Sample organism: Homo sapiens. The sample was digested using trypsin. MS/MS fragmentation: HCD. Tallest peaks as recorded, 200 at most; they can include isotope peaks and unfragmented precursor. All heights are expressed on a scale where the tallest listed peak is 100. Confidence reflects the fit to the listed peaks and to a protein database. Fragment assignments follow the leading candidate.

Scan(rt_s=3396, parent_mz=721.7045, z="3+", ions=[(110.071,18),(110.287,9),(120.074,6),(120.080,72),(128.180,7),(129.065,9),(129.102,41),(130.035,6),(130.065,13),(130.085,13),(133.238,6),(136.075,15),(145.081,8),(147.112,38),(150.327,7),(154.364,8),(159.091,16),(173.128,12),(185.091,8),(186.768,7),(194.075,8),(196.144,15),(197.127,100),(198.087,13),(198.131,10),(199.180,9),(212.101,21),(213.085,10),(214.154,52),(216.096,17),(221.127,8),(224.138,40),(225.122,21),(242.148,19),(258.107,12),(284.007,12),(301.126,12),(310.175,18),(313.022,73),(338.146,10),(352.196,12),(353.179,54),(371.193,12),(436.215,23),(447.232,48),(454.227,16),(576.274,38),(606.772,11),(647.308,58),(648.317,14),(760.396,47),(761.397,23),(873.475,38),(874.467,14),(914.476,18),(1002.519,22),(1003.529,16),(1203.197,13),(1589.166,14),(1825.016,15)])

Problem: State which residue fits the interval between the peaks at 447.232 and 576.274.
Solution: A difference of 129.042 is observed; it matches glutamate (E), residue mass 129.043.

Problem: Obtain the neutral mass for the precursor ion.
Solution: Neutral mass: 2162.092 Da; formula: (m/z − 1.00728) × 3.

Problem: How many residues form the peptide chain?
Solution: Residues: 18.

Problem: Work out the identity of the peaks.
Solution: y1 at 147.11 | y2 at 310.18 | y3 at 447.23 | y4 at 576.27 | y5 at 647.31 | y6 at 760.40 | y7 at 873.48 | y8 at 1002.52 | b2 at 242.15 | y1-H2O at 129.10 | y1-NH3 at 130.09 | b2-H2O at 224.14 | b2-NH3 at 225.12 | b3-H2O at 352.20 | b3-NH3 at 353.18 | b4-NH3 at 454.23 | a2 at 214.15 | int. SQ-H2O at 198.09 | int. SQ at 216.10 | int. QE at 258.11 | int. HY at 301.13 | int. AEH at 338.15 | int. LQE at 371.19 | imm H at 110.07 | imm F at 120.08 | imm Y at 136.08 | y5 isotope at 648.32 | y6 isotope at 761.40 | y8 isotope at 1003.53

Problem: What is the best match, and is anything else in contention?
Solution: QLQTFSQSLQELLAEHYK (very strong)

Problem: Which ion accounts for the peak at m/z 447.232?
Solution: Peak at m/z 447.232, assigned y3: the last 3 residues (HYK), charge 1+.

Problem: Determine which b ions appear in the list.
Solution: b2.